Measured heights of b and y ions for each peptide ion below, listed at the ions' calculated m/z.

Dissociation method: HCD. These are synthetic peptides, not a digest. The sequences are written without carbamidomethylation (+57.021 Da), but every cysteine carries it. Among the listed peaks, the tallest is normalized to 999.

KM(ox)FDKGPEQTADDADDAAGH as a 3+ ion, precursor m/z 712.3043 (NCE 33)
156.077	999 (y1)
213.098	769 (y2)
276.138	90 (b2)
284.135	330 (y3)
355.172	260 (y4)
423.206	30 (b3)
470.199	160 (y5)
475.226	80 (b8^2)
538.233	100 (b4)
539.255	70 (b9^2)
585.226	160 (y6)
589.779	50 (b10^2)
625.298	40 (b11^2)
656.263	180 (y7)
666.328	50 (b5)
682.811	80 (b12^2)
706.782	20 (y14^2)
723.349	40 (b6)
740.325	90 (b13^2)
771.290	160 (y8)
775.843	20 (b14^2)
799.340	50 (y16^2)
833.357	40 (b15^2)
856.853	30 (y17^2)
886.317	250 (y9)
890.870	80 (b16^2)
926.389	30 (b17^2)
930.388	90 (y18^2)
949.445	40 (b8)
957.354	210 (y10)
961.907	10 (b18^2)
990.418	10 (b19^2)
1003.905	50 (y19^2)
1058.402	130 (y11)
1077.503	30 (b9)
1186.461	10 (y12)

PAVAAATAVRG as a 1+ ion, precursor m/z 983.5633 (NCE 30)
232.140	210 (y2)
268.166	440 (b3)
339.203	430 (b4)
402.246	270 (y4)
410.240	849 (b5)
481.277	949 (b6)
582.325	470 (b7)
653.362	679 (b8)
908.531	999 (b10)

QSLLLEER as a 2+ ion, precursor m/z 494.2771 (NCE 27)
175.119	80 (y1)
216.098	110 (b2)
304.162	280 (y2)
329.182	80 (b3)
330.190	60 (y5^2)
386.732	20 (y6^2)
433.204	539 (y3)
442.266	20 (b4)
546.288	999 (y4)
659.372	509 (y5)
772.456	330 (y6)
859.488	130 (y7)

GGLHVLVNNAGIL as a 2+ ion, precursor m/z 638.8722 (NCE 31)
132.102	190 (y1)
228.134	30 (b3)
245.186	160 (y2)
365.193	60 (b4)
395.732	30 (b8^2)
452.754	310 (b9^2)
464.262	140 (b5)
487.287	20 (y5)
488.272	220 (b10^2)
516.783	120 (b11^2)
577.346	130 (b6)
676.414	210 (b7)
790.457	150 (b8)
904.500	120 (b9)
975.537	160 (b10)
1032.558	999 (b11)

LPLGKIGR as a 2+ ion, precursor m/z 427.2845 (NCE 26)
211.144	120 (b2)
232.140	10 (y2)
322.216	60 (y6^2)
324.228	20 (b3)
345.224	40 (y3)
370.742	999 (y7^2)
473.319	20 (y4)
530.341	250 (y5)
643.425	220 (y6)
740.478	90 (y7)